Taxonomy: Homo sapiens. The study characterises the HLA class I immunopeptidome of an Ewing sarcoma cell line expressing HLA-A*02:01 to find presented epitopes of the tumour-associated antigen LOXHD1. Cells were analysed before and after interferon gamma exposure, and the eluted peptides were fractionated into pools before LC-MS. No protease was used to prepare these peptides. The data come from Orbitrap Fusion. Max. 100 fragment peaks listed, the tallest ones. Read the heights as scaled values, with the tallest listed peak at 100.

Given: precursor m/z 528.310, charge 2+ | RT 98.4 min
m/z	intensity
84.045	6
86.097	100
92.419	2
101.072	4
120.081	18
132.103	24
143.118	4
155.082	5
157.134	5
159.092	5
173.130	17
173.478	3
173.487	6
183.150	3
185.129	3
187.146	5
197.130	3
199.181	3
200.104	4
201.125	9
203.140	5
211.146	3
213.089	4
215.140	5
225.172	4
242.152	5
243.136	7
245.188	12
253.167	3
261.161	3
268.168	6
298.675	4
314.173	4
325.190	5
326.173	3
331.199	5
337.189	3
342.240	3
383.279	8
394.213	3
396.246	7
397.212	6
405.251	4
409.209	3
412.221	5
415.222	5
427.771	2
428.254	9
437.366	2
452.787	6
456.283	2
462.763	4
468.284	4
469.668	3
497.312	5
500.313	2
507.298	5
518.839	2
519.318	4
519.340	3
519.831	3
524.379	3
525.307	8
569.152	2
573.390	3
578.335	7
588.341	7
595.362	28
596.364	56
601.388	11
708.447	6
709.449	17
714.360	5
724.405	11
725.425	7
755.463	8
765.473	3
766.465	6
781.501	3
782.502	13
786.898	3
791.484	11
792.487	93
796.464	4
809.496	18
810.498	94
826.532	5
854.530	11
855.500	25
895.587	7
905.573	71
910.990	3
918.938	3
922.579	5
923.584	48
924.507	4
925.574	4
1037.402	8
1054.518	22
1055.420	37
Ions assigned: y_1 +L (132.103); y_3 +AQ (331.199); y_6 +GSI (588.341); y_9 +PGL (855.500); b_2 +SL (201.125); b_5 +PGL (468.284); b_6 +G (525.307); b_8 +SI (725.425); b_9 +A (796.464); y_2-H2O (242.152); y_2-NH3 (243.136); y_3-NH3 (314.173); b_4-H2O (337.189); b_6-H2O (507.298); a_2 (173.130); a_6 (497.312); internal LPG (268.168); internal PGLG (325.190); internal PGLGS (412.221); Q-NH3 immonium (84.045); L/I immonium (86.097); Q immonium (101.072)
First choice: SLPGLGSIAQL
Assignment confidence: 0.99
Calculated monoisotopic mass: 1054.6023 Da
Matched intensity: 24%
Bond coverage: 6 of 10
Source protein: Transcription factor E2F7 (E2F7, Q96AV8)